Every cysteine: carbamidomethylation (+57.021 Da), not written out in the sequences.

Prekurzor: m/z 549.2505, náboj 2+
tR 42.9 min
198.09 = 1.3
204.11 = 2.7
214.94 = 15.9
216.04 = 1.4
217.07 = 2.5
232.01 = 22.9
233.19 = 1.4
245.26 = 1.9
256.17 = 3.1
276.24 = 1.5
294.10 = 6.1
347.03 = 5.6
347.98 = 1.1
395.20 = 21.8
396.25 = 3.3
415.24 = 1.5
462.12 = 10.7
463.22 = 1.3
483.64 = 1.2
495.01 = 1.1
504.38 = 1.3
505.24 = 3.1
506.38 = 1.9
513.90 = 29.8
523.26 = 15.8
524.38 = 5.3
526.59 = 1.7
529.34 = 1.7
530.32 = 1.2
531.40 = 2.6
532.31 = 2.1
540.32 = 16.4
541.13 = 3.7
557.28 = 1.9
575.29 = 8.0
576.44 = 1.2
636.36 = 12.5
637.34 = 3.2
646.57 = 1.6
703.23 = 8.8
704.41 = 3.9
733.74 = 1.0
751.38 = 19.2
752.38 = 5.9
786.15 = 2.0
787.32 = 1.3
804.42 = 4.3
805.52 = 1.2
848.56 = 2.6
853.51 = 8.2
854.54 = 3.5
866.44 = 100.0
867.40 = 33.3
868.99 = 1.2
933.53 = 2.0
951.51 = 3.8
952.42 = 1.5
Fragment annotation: y2 +FK 294.10; y3 +T 395.20; y4 +Q 523.26; y5 +I 636.36; y6 +D 751.38; y7 +D 866.44; y8++ +C 513.90; b2 +AC 232.01; b3 +D 347.03; b4 +D 462.12; b5 +I 575.29; b6 +Q 703.23; b7 +T 804.42; b8 +F 951.51; y4-H2O 505.24; a2 204.11; p-H2O++ 540.32; y3 isotope 396.25; b4 isotope 463.22; y4 isotope 524.38; b5 isotope 576.44; y5 isotope 637.34; b6 isotope 704.41; y6 isotope 752.38; b7 isotope 805.52; y7 isotope 867.40; b8 isotope 952.42
Putative peptide: ACDDIQTFK (99%)
Calculated mass: 1096.4859 Da
Mass error: +0.5 ppm
Species: Thermaerobacillus caldiproteolyticus
Precursor neutral mass: 1096.486 Da

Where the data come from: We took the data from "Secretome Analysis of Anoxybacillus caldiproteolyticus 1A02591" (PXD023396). Taxon: Thermaerobacillus caldiproteolyticus. Experimental condition: strain: 1A02591; material: culture supernatant (secretome); medium: casein medium (0.3% casein, 0.2% yeast extract, artificial seawater, pH 7.5); time: 12 h growth at 55°C; extract: TCA/acetone precipitated proteins, trypsin digest; genome: JAEILW000000000. The digestion used trypsin. The mass spectrometer used was LTQ Orbitrap Elite, with CID as the fragmentation method. Expect fragment mass errors of up to 0.5 m/z.